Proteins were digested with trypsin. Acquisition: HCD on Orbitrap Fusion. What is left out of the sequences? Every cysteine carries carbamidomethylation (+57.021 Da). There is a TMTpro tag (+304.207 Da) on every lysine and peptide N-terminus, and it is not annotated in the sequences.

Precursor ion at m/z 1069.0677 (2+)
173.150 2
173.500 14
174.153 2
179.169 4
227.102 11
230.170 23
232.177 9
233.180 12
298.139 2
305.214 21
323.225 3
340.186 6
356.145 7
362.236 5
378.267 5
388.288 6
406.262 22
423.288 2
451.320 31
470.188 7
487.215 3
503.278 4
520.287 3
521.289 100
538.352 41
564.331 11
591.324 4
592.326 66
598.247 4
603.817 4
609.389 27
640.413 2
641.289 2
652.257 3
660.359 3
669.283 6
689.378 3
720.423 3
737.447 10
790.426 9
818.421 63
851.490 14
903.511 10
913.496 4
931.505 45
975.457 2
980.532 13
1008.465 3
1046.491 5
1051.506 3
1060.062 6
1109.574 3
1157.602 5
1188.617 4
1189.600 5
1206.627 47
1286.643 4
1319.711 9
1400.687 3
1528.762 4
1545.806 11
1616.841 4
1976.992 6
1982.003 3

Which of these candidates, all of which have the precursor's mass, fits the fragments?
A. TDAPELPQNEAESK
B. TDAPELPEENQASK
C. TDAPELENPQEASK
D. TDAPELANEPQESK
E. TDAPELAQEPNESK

B, which is TDAPELPEENQASK.

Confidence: near certain
Peak assignments:
mz,ion
451.320,y1
538.352,y2
609.389,y3
737.447,y4
851.490,y5
980.532,y6
1109.574,y7
1206.627,y8
603.817,y8^2
1319.711,y9
660.359,y9^2
1545.806,y11
1616.841,y12
406.262,b1
521.289,b2
592.326,b3
689.378,b4
818.421,b5
931.505,b6
1157.602,b8
1286.643,b9
1400.687,b10
720.423,y4-17
1188.617,y8-18
1189.600,y8-17
503.278,b2-18
913.496,b6-18
378.267,a1
564.331,a3
790.426,a5
903.511,a6
1060.062,parent-18^2
227.102,internal PE
298.139,internal APE
340.186,internal PEL
356.145,internal PEE
470.188,internal PEEN
598.247,internal PEENQ
669.283,internal PEENQA
305.214,intact tag